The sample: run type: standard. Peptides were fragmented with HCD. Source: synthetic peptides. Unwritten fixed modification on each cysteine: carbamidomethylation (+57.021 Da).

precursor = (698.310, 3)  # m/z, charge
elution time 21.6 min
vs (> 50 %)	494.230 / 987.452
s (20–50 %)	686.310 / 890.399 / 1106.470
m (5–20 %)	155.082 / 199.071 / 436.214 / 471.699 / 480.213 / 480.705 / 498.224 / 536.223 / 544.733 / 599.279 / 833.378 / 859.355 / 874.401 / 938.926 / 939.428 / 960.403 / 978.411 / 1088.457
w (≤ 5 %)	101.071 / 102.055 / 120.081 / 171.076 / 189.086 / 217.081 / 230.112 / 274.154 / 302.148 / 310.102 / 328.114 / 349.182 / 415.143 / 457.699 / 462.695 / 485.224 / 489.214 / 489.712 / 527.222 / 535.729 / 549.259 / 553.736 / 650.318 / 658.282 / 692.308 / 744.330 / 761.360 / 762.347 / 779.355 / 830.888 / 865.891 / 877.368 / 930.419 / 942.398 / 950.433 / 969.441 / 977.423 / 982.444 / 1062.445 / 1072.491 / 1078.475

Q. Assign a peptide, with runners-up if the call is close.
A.
1. ESESSRSNTQPGFSYSSSR	very high, 99%

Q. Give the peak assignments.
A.
ion	m/z
y3+	349.182
y4+	436.214
y5+	599.279
y6+	686.310
y7+	833.378
y8+	890.399
y9+	987.452
y9++	494.230
y15++	830.888
y16++	874.401
y17++	938.926
y18++	982.444
b2+	217.081
b8+	877.368
b9+	978.411
b9++	489.712
b10+	1106.470
b10++	553.736
y9-H2O+	969.441
y9-H2O++	485.224
y10-H2O++	549.259
y16-NH3++	865.891
y17-NH3++	930.419
b2-H2O+	199.071
b3-H2O+	328.114
b4-H2O+	415.143
b6-H2O+	658.282
b8-H2O+	859.355
b9-H2O+	960.403
b9-H2O++	480.705
b10-H2O+	1088.457
b10-H2O++	544.733
a1+	102.055
a2+	189.086
a10+	1078.475
prec-H2O+++	692.308
int(PG)	155.082
int(TQ)	230.112
int(PGF)	302.148
Imm-Q	101.071
Imm-F	120.081
y17++ M+1	939.428

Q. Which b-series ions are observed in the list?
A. b2, b8, b9 and b10.